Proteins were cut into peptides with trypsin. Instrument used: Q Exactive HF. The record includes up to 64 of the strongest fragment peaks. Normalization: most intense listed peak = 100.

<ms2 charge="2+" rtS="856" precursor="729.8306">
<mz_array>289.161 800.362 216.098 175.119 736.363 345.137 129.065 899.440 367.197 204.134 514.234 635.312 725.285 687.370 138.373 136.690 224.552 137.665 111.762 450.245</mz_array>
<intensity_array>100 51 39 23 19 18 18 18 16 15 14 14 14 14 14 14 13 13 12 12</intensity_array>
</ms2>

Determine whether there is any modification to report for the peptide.
Yes, the following: oxidation on M10.

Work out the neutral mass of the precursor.
Take the m/z, subtract 1.00728, multiply what remains by 2, and you get 1457.647 Da.

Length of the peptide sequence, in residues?
Number of residues: 13.

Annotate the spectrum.
204.134 is y2, 367.197 is y3, 514.234 is y4, 800.362 is y7, 216.098 is b2, 345.137 is b3, 635.312 is y6-CH4SO, 736.363 is y7-CH4SO

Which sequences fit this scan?
TNENTVTNAM(ox)YGK (prob. 99%)

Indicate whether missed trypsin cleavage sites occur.
No missed cleavages.

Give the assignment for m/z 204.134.
The signal at m/z 204.134 corresponds to y2, namely the last 2 residues (GK), charge 1+.

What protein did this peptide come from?
Alcohol dehydrogenase-like N-terminal domain-containing protein (ASPBRDRAFT_45633, A0A1L9UCB3), residues 147 to 159.